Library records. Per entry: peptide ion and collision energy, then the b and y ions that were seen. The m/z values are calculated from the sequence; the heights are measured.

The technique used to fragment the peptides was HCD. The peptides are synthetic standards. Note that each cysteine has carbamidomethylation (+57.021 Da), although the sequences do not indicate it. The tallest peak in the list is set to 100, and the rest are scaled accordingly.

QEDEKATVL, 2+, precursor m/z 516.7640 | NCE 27
132.102 100 y1
231.170 37 y2
258.108 16 b2
332.218 4 y3
373.135 2 b3
401.682 7 b7(2+)
451.217 14 b8(2+)
502.178 5 b4
531.350 12 y5
630.273 3 b5
660.393 10 y6
701.310 6 b6
775.420 35 y7
802.358 18 b7
901.426 12 b8
904.462 10 y8

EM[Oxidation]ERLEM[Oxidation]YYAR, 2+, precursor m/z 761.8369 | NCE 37
175.119 100 y1
246.156 15 y2
277.085 10 b2
409.219 20 y3
476.199 5 b7(2+)
559.277 5 y8(2+)
572.283 30 y4
623.798 5 y9(2+)
719.318 10 y5
804.356 10 b6
848.361 5 y6
961.445 10 y7
1114.454 5 b8

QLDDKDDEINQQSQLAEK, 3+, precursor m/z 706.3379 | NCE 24
147.113 23 y1
242.150 14 b2
276.155 23 y2
347.193 34 y3
357.177 3 b3
402.217 6 y7(2+)
460.277 20 y4
466.246 14 y8(2+)
480.201 9 b8(2+)
523.267 34 y9(2+)
536.743 9 b9(2+)
579.809 6 y10(2+)
588.335 14 y5
593.765 11 b10(2+)
657.794 17 b11(2+)
675.367 100 y6
721.823 9 b12(2+)
765.339 3 b13(2+)
803.426 71 y7
830.353 3 b7
880.919 6 y15(2+)
885.911 3 b15(2+)
921.429 6 b16(2+)
931.484 40 y8
938.432 46 y16(2+)
959.395 20 b8
985.951 6 b17(2+)
994.974 9 y17(2+)
1045.527 43 y9
1072.479 17 b9
1158.611 3 y10
1186.522 6 b10

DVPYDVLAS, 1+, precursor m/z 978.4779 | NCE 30
215.103 8 b2
312.155 37 b3
475.219 100 b4
590.246 49 b5
689.314 26 b6
764.383 14 y7
802.398 9 b7

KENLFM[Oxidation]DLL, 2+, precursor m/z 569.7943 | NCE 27
132.102 19 y1
245.186 6 y2
258.145 2 b2
316.674 3 b5(2+)
372.188 3 b3
390.191 13 b6(2+)
447.705 21 b7(2+)
485.272 13 b4
504.247 2 b8(2+)
507.248 2 y4
632.340 20 b5
654.317 2 y5
779.376 9 b6
894.403 100 b7
1007.487 23 b8

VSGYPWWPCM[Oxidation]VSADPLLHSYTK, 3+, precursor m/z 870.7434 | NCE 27
147.113 1 y1
187.108 10 b2
244.129 16 b3
407.193 17 b4
411.224 2 y3
479.771 15 y8(2+)
498.256 8 y4
635.315 8 y5
690.325 6 b6
867.913 71 y15(2+)
876.404 13 b7
958.536 28 y8
960.953 46 y16(2+)
1053.992 9 y17(2+)
1073.563 3 y9
1102.519 100 y18(2+)
1144.600 2 y10
1231.632 10 y11
1256.077 2 y21(2+)
1330.700 6 y12
1734.819 7 y15